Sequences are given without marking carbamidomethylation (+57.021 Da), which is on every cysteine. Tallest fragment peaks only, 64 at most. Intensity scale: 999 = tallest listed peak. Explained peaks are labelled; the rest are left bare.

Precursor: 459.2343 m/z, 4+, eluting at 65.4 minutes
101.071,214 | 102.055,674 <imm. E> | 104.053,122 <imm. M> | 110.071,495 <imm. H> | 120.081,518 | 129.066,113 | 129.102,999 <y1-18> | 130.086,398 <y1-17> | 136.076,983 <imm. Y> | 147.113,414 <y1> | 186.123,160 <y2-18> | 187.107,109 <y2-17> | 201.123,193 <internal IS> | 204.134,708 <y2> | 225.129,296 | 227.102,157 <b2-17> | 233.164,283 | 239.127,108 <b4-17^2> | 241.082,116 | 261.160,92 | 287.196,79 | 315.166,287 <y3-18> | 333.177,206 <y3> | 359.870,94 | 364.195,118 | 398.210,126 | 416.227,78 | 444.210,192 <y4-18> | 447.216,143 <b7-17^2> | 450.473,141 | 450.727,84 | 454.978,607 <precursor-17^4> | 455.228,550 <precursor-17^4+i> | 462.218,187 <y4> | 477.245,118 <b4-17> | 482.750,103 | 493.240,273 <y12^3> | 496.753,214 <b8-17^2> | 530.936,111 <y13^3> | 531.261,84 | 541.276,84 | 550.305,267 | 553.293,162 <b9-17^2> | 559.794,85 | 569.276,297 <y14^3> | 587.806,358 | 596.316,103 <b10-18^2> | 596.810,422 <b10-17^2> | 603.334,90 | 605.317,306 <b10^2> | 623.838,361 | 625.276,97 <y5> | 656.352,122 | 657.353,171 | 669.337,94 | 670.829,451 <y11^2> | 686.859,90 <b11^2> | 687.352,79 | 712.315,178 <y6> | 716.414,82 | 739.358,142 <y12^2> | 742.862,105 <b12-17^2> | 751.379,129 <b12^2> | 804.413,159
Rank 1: KDLHMERVISYEEGK
ID confidence: 99%
Modified residues: none
Precursor error: -0.5 ppm
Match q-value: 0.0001
Protein: GTP-binding protein Rheb (RHEB, Q15382)
Location: 121-135
Organism: Homo sapiens
Order not shown by the fragments: M5-I9

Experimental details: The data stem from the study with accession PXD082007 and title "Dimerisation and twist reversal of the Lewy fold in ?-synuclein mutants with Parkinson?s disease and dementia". Species: Homo sapiens. The sample: material: brain; extract: sarkosyl-insoluble fraction; method: label-free LC-MS/MS, Q Exactive Plus. Proteolytic enzyme: trypsin. The peptide ions were fragmented by HCD.